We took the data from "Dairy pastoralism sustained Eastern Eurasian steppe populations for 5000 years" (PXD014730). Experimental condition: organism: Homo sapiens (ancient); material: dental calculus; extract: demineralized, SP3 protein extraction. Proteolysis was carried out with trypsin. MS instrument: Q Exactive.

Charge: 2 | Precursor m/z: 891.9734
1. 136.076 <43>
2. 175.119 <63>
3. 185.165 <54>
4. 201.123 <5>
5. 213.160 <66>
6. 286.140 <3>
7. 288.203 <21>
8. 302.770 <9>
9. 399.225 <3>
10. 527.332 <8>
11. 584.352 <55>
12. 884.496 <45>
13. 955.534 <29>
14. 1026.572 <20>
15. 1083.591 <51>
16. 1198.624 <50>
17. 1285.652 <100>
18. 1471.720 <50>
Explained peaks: 175.119 -> y1, 185.165 -> a2, 213.160 -> b2, 286.140 -> internal VDA, 288.203 -> y2, 527.332 -> y5, 584.352 -> y6, 884.496 -> y9, 955.534 -> y10, 1026.572 -> y11, 1083.591 -> y12, 1198.624 -> y13, 1285.652 -> y14, 1471.720 -> y16
Ranked matches: {"IVVDASN[+0.9840]GAASNVGPAALR": 0.99}
Modifications: deamidation on N7
Calculated monoisotopic mass: 1781.9272 Da
Precursor mass error: +2.8 ppm
Stretches of unproven order: I1-V2, D4-A5, S11-V13, P15-A17